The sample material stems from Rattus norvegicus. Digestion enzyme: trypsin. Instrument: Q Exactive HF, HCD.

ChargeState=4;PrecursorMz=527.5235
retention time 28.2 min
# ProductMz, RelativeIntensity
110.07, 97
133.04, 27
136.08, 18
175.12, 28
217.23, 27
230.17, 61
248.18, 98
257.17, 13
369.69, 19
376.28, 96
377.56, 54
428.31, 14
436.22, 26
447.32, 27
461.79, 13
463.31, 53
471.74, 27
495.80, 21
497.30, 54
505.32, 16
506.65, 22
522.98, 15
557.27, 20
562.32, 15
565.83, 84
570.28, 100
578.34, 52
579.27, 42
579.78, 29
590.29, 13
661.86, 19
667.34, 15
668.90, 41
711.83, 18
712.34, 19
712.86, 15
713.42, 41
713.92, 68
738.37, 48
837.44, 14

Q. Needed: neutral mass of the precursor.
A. 2106.065 Da, i.e. (m/z − 1.00728) × 4.

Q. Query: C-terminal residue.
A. The residue is lysine (K).

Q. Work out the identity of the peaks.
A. 376.28 [y1]; 463.31 [y2]; 578.34 [y3]; 738.37 [y4]; 369.69 [y4^2]; 837.44 [y5]; 562.32 [b3]; 436.22 [b6^2]; 471.74 [b7^2]; 667.34 [y10-18^2]; 570.28 [b9-18^2]; 110.07 [immonium H]; 133.04 [immonium C(cam)]; 230.17 [tag ion]

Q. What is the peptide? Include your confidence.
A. [+229.1629]-FNAHGDANTIVC[+57.0215]N[+0.9840]SK[+229.1629] (99%)